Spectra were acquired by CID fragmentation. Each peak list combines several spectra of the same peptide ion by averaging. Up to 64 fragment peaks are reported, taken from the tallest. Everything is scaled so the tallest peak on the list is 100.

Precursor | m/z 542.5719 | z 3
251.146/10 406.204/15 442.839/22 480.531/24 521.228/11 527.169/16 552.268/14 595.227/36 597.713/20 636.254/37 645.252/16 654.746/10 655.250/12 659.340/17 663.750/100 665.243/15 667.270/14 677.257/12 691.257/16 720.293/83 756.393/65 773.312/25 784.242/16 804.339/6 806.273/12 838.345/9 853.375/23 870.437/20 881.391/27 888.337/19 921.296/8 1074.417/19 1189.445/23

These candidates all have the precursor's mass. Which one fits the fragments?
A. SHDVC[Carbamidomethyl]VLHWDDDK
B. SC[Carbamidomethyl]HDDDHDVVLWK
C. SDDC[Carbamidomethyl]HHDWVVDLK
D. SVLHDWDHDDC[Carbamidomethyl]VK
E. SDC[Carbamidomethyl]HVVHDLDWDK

The peptide is SVLHDWDHDDC[Carbamidomethyl]VK (D). The b and y ion matches total 1 for A, 0 for B, 1 for C, 12 for D and 0 for E.

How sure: 99%
Fragment assignments:
663.750	y10++
720.293	y11++
636.254	y5
595.227	y9++
773.312	y6
480.531	y11+++
853.375	b7
1189.445	y9
442.839	y10+++
1074.417	y8
888.337	y7
406.204	y3
552.268	b5
655.250	y10-NH3++
521.228	y4
654.746	y10-H2O++
251.146	int(LH)